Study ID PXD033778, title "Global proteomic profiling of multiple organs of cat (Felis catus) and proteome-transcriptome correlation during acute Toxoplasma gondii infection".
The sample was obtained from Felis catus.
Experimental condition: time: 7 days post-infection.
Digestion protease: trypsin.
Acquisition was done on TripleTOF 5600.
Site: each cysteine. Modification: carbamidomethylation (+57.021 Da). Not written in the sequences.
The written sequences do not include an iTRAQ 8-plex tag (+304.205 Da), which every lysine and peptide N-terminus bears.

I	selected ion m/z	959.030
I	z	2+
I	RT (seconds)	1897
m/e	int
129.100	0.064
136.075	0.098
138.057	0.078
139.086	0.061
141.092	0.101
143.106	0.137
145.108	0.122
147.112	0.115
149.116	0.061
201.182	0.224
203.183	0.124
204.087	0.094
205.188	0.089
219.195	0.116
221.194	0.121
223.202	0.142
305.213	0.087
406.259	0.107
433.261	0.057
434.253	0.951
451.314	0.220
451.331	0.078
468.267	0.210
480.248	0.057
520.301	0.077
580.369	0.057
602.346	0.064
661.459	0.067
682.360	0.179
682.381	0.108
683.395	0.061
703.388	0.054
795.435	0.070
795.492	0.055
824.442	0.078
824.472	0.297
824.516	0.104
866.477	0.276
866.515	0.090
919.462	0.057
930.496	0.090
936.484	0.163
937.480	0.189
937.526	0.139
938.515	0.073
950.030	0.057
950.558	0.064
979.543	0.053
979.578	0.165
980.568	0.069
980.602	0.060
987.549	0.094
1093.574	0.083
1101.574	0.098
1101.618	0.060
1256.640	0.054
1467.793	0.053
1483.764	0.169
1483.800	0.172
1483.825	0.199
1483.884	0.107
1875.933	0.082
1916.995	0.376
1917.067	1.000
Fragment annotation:
mz,ion
434.253,b1
824.472,y4
451.314,y1
1483.800,y10
406.259,a1
1101.574,y6
136.075,imm. Y
987.549,y5
930.496,b6
305.213,tag ion
1093.574,b7
602.346,b3
580.369,y2
950.030,prec-H2O 2+
703.388,b4
Possible identities:
1. EPATINYPFEK | 99%
Modifications: only the fixed ones
Formula: C75[13C]14H137N19[15N]2O25
Intensity explained: 29%
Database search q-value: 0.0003
Precursor neutral mass: 1916.045 Da
Residues the ladder does not order: P2-A3, P8-F9